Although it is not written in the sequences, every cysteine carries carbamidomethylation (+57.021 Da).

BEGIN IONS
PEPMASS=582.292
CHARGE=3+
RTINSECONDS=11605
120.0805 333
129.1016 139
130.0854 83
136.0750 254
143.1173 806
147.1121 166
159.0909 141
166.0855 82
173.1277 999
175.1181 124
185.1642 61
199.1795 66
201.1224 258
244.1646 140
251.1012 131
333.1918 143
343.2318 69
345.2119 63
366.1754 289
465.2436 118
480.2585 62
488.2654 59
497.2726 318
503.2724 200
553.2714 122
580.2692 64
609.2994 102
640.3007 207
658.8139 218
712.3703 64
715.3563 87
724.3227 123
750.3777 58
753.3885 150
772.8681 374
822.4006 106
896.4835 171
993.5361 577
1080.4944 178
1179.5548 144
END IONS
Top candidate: TVDIHVDQIDEFWK
P(correct): 0.90
Theoretical neutral mass: 1743.8468 Da
Backbone bonds with an ion: 11 of 13
Measured neutral mass: 1743.854 Da
Order not fixed by the main ion series: D7-I9
Peak labels:
mz,ion
120.0805,F immonium
129.1016,y1-H2O+
130.0854,y1-NH3+
147.1121,y1+
159.0909,W immonium
173.1277,a2+
201.1224,b2+
333.1918,y2+
366.1754,int DIH
465.2436,int VDIH
480.2585,y3+
609.2994,y4+
658.8139,y10++
715.3563,y11++
724.3227,y5+
772.8681,y12++
822.4006,y13++
1080.4944,y8+
1179.5548,y9+

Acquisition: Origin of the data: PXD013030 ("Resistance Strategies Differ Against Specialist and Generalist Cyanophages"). The sample: organism: Synechococcus; treatment: cyanophage infection. Proteins were subjected to digestion with trypsin. Fragmentation by HCD; spectra measured on Q Exactive.